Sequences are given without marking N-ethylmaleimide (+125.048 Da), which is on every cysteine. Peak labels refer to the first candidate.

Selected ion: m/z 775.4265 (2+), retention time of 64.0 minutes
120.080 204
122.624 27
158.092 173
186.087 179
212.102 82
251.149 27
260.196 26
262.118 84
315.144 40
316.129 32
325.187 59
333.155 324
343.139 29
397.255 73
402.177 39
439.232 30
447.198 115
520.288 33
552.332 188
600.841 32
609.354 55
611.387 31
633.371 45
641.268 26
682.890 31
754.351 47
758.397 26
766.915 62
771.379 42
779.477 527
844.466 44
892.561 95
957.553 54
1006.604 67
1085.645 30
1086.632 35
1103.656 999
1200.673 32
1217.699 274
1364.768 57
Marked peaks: 260.196 y2, 397.255 y3, 611.387 y5, 779.477 y7, 892.561 y8, 1006.604 y9, 1103.656 y10, 552.332 y10(2+), 1217.699 y11, 609.354 y11(2+), 1364.768 y12, 682.890 y12(2+), 186.087 b2, 333.155 b3, 447.198 b4, 771.379 b7, 1085.645 y10-H2O, 1086.632 y10-NH3, 1200.673 y11-NH3, 600.841 y11-NH3(2+), 315.144 b3-H2O, 316.129 b3-NH3, 641.268 b6-NH3, 754.351 b7-NH3, 158.092 a2, 766.915 prec-NH3(2+), 212.102 internal NP, 251.149 internal LH, 262.118 internal FN, 325.187 internal PNL, 439.232 internal NPNL, 520.288 internal PATLH, 633.371 internal PATLHL, 120.080 F immonium
Peptide: NAFNPNLPATLHLK
Posterior probability: 0.99
Modifications: none
Calculated monoisotopic mass: 1548.8413 Da
Intensity explained: 95%
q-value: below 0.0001
Termini: one end was not made by the enzyme

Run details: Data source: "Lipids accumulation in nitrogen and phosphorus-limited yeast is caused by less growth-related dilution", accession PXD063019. Organisms in this study: Yarrowia lipolytica and Rhodotorula toruloides. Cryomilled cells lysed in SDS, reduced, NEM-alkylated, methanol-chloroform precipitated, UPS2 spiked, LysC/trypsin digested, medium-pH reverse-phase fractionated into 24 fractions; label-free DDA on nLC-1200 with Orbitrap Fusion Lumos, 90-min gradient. Recorded for this sample: strain: IFO0880; material: cells; method: label-free data-dependent acquisition, Orbitrap Fusion Lumos. Digest: trypsin. The fragments were produced by HCD.